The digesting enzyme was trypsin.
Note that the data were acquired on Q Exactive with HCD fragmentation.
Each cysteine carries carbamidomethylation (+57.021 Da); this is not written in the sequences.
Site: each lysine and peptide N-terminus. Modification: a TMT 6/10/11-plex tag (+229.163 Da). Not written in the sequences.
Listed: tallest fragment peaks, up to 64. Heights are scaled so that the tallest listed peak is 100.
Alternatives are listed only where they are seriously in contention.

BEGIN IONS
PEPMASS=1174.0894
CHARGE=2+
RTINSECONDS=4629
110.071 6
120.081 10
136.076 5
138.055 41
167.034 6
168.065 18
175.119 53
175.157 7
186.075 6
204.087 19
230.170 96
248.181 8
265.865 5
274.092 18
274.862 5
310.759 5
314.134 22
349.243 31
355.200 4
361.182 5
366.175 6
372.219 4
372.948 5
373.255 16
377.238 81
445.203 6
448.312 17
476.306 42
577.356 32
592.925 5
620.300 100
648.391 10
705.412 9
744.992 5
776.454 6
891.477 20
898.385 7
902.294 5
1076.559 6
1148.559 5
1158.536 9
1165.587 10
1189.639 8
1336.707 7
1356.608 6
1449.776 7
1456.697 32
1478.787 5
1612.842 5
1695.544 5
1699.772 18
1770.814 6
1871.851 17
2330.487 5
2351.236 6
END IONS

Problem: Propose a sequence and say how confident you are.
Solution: FVTAGADGQIFIYDGTTGER
Reliability: almost certain
Alternative assignments: none close

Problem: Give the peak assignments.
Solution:
mz,ion
120.08,imm. F
136.08,imm. Y
175.12,y1
230.17,whole tag
349.24,a1
361.18,y3
377.24,b1
445.20,y4-NH3
448.31,a2
476.31,b2
577.36,b3
620.30,y6
648.39,b4
705.41,b5
776.45,b6
891.48,b7
898.39,y8
1076.56,b9
1158.54,y10
1165.59,prec-NH3(2+)
1189.64,b10
1336.71,b11
1449.78,b12
1456.70,y13
1612.84,b13
1699.77,y16
1770.81,y17
1871.85,y18

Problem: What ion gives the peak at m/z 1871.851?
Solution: m/z 1871.851 is labelled y18, which refers to the last 18 residues (TAGADGQIFIYDGTTGER), charge 1+.

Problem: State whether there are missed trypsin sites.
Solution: There are none.

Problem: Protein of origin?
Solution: WD repeat domain 1 (WDR1, I3KX23), residues 204 to 223.

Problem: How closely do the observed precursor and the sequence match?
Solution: m/z (calc) = 1174.0920; error = -2.2 ppm.